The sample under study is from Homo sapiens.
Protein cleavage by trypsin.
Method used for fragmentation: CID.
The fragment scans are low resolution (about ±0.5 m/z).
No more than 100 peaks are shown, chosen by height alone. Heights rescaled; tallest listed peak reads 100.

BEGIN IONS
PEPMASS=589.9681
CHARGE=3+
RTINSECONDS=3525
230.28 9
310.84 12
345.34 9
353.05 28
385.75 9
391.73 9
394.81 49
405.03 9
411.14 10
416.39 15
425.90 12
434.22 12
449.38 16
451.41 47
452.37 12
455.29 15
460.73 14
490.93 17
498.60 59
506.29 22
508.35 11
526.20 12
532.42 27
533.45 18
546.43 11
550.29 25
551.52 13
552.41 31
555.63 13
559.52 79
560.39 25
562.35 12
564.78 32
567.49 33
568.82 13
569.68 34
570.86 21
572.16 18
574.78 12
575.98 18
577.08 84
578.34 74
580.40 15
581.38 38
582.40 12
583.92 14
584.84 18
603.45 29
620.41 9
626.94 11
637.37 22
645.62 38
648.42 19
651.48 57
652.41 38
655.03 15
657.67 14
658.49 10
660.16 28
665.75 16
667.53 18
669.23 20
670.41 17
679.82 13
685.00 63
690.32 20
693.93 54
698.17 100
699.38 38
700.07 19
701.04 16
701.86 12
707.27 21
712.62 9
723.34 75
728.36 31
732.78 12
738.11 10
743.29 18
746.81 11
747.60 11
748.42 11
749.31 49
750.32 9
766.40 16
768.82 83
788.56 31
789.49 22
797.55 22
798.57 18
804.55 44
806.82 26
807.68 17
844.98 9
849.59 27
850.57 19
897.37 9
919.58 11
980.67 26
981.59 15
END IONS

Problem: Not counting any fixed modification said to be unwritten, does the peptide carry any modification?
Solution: Yes. Mods: a TMTpro tag on the N-terminus.

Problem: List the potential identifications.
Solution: (tmtpro)-WEQTMHAIYER (99%)

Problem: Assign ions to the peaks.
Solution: 580.40 -> y4; 394.81 -> y6(2+); 919.58 -> y7; 574.78 -> y9(2+); 620.41 -> b2; 748.42 -> b3; 490.93 -> b5(2+); 559.52 -> b6(2+); 797.55 -> b10(2+); 651.48 -> b8(2+) or y5; 788.56 -> y6 or b10-H2O(2+)

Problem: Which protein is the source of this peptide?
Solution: Malonyl-CoA-acyl carrier protein transacylase, mitochondrial (MCAT, Q8IVS2), residues 326 to 336.

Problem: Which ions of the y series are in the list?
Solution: y4, y6, y7 and y9.

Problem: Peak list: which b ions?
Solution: b2, b3, b5, b6 and b10.

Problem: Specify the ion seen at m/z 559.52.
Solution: The peak at m/z 559.52 is assigned to b6(2+), which represents the first 6 residues (WEQTMH), charge 2+.